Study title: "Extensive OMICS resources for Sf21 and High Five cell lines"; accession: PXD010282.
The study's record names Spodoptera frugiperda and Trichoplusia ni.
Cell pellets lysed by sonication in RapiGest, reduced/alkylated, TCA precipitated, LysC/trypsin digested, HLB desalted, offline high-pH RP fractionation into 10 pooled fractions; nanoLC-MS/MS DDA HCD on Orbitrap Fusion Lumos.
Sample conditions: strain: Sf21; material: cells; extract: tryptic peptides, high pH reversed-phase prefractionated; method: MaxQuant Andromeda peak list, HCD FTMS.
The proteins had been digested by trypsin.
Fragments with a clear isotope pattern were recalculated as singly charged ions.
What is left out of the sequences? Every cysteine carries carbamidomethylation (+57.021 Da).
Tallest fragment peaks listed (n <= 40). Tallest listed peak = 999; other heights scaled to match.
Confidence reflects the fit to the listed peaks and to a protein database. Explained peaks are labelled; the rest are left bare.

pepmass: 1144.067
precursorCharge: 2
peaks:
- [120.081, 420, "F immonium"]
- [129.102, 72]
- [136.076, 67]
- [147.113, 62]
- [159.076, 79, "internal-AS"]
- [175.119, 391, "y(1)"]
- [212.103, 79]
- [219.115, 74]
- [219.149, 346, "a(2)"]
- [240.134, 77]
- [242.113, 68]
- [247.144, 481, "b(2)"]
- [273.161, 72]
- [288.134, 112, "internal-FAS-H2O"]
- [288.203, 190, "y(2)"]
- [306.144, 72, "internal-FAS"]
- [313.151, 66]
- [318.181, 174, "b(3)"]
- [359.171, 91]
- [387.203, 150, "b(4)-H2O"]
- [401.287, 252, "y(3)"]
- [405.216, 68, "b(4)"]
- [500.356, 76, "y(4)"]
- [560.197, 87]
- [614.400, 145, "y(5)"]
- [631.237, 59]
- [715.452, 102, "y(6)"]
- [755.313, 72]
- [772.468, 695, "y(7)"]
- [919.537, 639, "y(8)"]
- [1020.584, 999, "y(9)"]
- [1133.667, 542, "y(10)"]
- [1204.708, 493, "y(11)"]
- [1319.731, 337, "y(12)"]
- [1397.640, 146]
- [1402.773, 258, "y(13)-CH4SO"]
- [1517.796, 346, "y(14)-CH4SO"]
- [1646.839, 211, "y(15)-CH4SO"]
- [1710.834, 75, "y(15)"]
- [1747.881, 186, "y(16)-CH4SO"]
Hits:
#1 VFASATEDM(+15.99)DALTFGTNVLLR	confident
Mods: oxidation on M9
Formula: C100H159N25O34S